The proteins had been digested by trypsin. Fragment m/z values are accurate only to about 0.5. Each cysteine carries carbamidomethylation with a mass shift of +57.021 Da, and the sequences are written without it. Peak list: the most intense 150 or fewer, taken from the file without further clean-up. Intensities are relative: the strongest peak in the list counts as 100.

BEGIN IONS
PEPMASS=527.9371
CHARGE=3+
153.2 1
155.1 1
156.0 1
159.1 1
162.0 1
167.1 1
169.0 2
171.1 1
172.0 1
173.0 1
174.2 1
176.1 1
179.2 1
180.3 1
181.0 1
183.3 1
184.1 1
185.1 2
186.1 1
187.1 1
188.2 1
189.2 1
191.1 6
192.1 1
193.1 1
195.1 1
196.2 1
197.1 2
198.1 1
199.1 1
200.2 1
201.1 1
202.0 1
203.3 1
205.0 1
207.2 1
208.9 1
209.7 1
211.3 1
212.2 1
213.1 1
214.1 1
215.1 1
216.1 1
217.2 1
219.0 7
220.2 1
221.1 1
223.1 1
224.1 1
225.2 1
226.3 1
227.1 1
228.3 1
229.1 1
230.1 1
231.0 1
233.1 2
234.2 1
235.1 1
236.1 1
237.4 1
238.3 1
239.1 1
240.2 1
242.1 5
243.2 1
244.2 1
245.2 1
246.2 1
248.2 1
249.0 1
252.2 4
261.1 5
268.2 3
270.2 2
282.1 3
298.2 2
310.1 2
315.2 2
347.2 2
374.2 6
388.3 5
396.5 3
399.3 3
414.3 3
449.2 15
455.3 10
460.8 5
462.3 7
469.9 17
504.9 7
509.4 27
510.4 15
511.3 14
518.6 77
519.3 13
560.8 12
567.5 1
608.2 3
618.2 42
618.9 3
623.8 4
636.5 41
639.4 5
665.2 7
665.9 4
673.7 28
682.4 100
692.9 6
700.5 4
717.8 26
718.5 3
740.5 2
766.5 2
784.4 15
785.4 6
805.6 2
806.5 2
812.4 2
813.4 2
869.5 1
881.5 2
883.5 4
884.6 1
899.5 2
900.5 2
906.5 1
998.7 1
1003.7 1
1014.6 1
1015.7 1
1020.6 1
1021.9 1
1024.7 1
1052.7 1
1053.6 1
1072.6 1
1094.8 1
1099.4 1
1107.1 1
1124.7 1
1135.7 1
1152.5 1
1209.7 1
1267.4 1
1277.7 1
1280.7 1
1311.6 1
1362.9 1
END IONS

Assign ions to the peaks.
a2 (191.1) | b2 (219.0) | y10 3+ (374.2) | y12-H2O 3+ (449.2) | y12 3+ (455.3) | y8 2+ (460.8) | b4 (462.3) | y10 2+ (560.8) | y11 2+ (618.2) | b11 2+ (636.5) | y12-NH3 2+ or y12-H2O 2+ (673.7) | y12 2+ (682.4) | y13 2+ (717.8)

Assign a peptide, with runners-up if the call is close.
FAQDVTQAR[Label:13C(6)15N(4)]DEVGK[Label:13C(6)15N(2)]
Confidence: very strong